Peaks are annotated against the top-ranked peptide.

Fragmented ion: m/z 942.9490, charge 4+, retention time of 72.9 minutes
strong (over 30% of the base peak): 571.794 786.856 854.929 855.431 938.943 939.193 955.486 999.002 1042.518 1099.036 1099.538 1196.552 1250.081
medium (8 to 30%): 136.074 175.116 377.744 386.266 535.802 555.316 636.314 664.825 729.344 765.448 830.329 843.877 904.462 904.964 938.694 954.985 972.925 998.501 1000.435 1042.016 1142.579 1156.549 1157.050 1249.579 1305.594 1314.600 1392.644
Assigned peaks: 175.116 y1 +R | 830.329 y7 | 1000.435 y9 +AV | 1196.552 y11 +PV | 854.929 y16^2 | 904.462 y17^2 +V | 954.985 y18^2 +T | 998.501 y19^2 +S | 1042.016 y20^2 +S | 1099.036 y21^2 +N | 1156.549 y22^2 +D | 1249.579 y24^2 +GE | 386.266 b1 +(tmt)-R | 1142.579 b7 | 571.794 b7^2 | 636.314 b8^2 +E | 664.825 b9^2 +G | 729.344 b10^2 +E | 786.856 b11^2 +D | 843.877 b12^2 +N | 1392.644 y13-NH3 | 1305.594 y25-NH3^2 | 555.316 b2-NH3 | 765.448 b4-NH3 | 972.925 b15-NH3^2 | 938.694 precursor-NH3^4 | 136.074 Imm-Y | 855.431 y16^2 iso1 | 904.964 y17^2 iso1 | 938.943 precursor-NH3^4 iso1 | 939.193 precursor-NH3^4 iso2 | 955.486 y18^2 iso1 | 999.002 y19^2 iso1 | 1042.518 y20^2 iso1 | 1099.538 y21^2 iso1 | 1157.050 y22^2 iso1 | 1250.081 y24^2 iso1
Match: (tmt)-RWPLMNDEGEDNSSTVSIVGRPVAVSC(cam)SYTGR (probable)
Mods: a TMT 6/10/11-plex tag on the N-terminus and carbamidomethylation on C27
Elemental formula: C156[13C]4H255N46[15N]O54S2
Theoretical neutral mass: 3767.8198 Da
Mass error: -14.0 ppm
Share of listed intensity explained: 94%
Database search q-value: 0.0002
Protein match: DmX-like protein 2 (Dmxl2, Q8BPN8)
Taxon: Mus musculus
Order not shown by the fragments: W2-D7, S17-R21, P22-V23, A24-V25, S26-G31

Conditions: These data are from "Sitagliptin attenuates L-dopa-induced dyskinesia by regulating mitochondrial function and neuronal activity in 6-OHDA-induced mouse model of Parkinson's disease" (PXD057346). The biological source of the sample is Mus musculus. Recorded for this sample: run type: fraction series; material: striatum; mixed conditions: vehicle + L-dopa and sitagliptin + L-dopa; fraction: fraction 09. enzyme=trypsin. Mass spectrometer: Orbitrap Exploris 240. Fragmentation method: HCD.